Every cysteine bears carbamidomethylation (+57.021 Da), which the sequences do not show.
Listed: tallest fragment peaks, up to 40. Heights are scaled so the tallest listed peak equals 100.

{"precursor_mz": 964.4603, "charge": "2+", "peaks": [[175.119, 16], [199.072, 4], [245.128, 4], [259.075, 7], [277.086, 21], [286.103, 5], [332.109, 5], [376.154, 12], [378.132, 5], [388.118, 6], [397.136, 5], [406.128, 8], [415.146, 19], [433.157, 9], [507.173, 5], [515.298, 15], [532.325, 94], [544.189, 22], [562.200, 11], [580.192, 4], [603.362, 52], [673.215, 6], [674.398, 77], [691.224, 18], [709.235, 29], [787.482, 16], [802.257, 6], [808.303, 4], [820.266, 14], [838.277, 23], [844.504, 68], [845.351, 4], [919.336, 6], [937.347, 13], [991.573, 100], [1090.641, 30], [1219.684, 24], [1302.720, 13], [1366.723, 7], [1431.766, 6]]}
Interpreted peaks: y1 +R = 175.119 | y4 +PFL = 532.325 | y5 +A = 603.362 | y6 +A = 674.398 | y7 +I = 787.482 | y8 +G = 844.504 | y9 +F = 991.573 | y10 +V = 1090.641 | y11 +E = 1219.684 | y12 +M(ox) = 1366.723 | b3 +(ac)-SSD = 332.109 | b4 +T = 433.157 | b5 +E = 562.200 | b6 +M(ox) = 709.235 | b7 +E = 838.277 | b8 +V = 937.347 | y4-NH3 = 515.298 | y12-CH4SO = 1302.720 | y13-CH4SO = 1431.766 | b2-H2O = 199.072 | b4-H2O = 415.146 | b5-H2O = 544.189 | b6-H2O = 691.224 | b7-H2O = 820.266 | b8-H2O = 919.336 | PF internal = 245.128 | EM(ox)-H2O internal = 259.075 | EM(ox) internal = 277.086 | M(ox)EV internal = 376.154 | TEM(ox) internal = 378.132 | EM(ox)E-H2O internal = 388.118 | EM(ox)E internal = 406.128 | TEM(ox)E internal = 507.173
First choice: (ac)-SSDTEM(ox)EVFGIAAPFLR
P(correct): 99%
Mods: acetylation on the N-terminus and oxidation on M6
Elemental formula: C85H130N20O29S
Precursor mass error: +1.4 ppm
Explained intensity: 96%
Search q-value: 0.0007
Residues the ladder does not order: S1-D3, P14-L16

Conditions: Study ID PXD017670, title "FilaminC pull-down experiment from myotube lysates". The study covers Homo sapiens and Mus musculus. C2 myotube lysate incubated with Ni-NTA beads carrying His-tagged FLNc d1-3 or d18-21; elution in Laemmli buffer, SDS-PAGE, one band per lane, in-gel tryptic digest; nano-LC (µPAC C18, 1 h gradient) on Q Exactive Plus, HCD. Recorded for this sample: strain: C2 myotubes; material: myotube lysate pull-down eluate (gel band). The proteins were cleaved with trypsin. Peaks come from MaxQuant's processed lists, in which most multiply charged fragments are given as 1+.